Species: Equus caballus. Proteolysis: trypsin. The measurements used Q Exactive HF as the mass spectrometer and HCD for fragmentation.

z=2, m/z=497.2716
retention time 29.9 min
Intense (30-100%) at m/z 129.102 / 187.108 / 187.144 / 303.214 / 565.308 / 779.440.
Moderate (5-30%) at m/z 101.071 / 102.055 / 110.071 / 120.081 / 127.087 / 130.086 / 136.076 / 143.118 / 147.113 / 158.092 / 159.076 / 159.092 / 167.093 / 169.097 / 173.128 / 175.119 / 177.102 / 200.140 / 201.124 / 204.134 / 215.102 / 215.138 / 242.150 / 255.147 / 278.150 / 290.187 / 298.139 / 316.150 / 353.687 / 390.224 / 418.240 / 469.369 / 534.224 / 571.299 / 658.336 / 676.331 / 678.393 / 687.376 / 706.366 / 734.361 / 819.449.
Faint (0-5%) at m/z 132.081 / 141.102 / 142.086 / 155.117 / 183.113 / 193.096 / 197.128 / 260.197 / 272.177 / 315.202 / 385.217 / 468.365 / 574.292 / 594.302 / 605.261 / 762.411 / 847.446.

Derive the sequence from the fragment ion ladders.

A neutral mass of 992.529 Da follows from the precursor at m/z 497.2716 with charge 2+.

From the C-terminus, the y series, with water plus one proton (19.018) as its origin:
y1 175.119: +156.101 = R
y2 303.214: +128.095 = K
y3 418.240: +115.026 = D
y4 565.308: +147.068 = F
y5 678.393: +113.085 = L/I
y6 779.440: +101.047 = T
Mass difference, last y ion to MH+: 214.10 = tentatively D + V, order unknown

b series read N-terminus first; origin at a proton (1.007):
b2 215.102: +214.095 = tentatively D + V, order unknown
b3 316.150: +101.048 = T

Together the steps give <214.095>TLFDKR, with each open stretch written as its mass. Each L may be isoleucine.

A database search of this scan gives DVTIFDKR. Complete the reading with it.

DV weighs 214.095, for the gap of 214.095.
Peptide mass: 992.529 Da (calculated).

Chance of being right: 0.99
Assignments: 120.081 is imm. F, 158.092 is y1-NH3, 173.128 is internal-VT-CO, 175.119 is y1, 183.113 is internal-VT-H2O, 187.108 is a2, 187.144 is internal-TI-CO, 197.128 is internal-TI-H2O, 201.124 is internal-VT, 215.102 is b2, 215.138 is internal-TI, 298.139 is b3-H2O, 303.214 is y2, 316.150 is b3, 390.224 is y6 2+, 418.240 is y3, 565.308 is y4, 678.393 is y5, 762.411 is y6-NH3, 779.440 is y6
Another precursor seems to contribute: IRDWYLK (2+, m/z 497.28): 147.113 is y1, 260.197 is y2, 385.217 is b3, 571.299 is b4, 734.361 is b5, 847.446 is b6